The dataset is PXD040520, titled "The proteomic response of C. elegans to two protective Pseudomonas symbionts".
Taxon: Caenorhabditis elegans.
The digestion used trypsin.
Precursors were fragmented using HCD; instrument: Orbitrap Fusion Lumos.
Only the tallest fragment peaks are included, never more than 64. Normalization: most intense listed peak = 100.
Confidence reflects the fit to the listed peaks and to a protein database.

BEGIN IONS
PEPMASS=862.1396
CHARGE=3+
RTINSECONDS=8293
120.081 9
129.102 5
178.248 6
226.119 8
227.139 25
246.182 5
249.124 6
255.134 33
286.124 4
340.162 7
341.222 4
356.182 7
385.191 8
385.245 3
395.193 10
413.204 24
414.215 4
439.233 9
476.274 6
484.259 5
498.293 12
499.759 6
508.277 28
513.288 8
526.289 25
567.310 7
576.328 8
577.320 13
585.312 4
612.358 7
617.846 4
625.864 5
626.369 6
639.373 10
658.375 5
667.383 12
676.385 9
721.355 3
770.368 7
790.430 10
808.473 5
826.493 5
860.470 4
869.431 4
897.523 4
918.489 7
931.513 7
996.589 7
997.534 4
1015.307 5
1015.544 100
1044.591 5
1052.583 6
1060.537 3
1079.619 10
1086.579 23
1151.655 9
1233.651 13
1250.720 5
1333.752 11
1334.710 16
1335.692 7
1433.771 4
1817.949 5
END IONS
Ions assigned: Imm-F (120.081), y1-H2O (129.102), internal PQ (226.119), a2 (227.139), y2 (246.182), internal TF (249.124), b2 (255.134), internal PGM (286.124), internal PQN (340.162), b3 (356.182), internal PGMV (385.191), internal TGII (385.245), b4-H2O (395.193), b4 (413.204), internal KPGM (414.215), internal PQNV (439.233), y4 (476.274), internal PGMVV (484.259), a5 (498.293), y9-NH3^2+ (499.759), y9^2+ (508.277), b5 (526.289), b11^2+ (576.328), y5 (577.320), internal PGMVVT (585.312), b12^2+ (625.864), b12^2+ 13C (626.369), b6 (639.373), y6-H2O (658.375), b13-H2O^2+ (667.383), y6 (676.385), y7 (790.430), y8 (918.489), y9-H2O (997.534), y9 (1015.544), b10 (1052.583), y10 (1086.579), b11 (1151.655), y11 (1233.651), b12 (1250.720), b13-H2O (1333.752), y12 (1334.710), y13 (1433.771), y17 (1817.949)
Interpretation: [+26.0157]-VETGIIKPGMVVTFAPQNVTTEVK (85%)
Precursor error: -0.5 ppm
Intensity explained: 83%
From protein: Elongation factor 1-alpha (eef-1A.1, P53013)
Residues: 267-290
Taxon: Caenorhabditis elegans
Measured neutral mass: 2583.397 Da
Residues the ladder does not order: V1-E2, P8-M10, T21-E22, V23-K24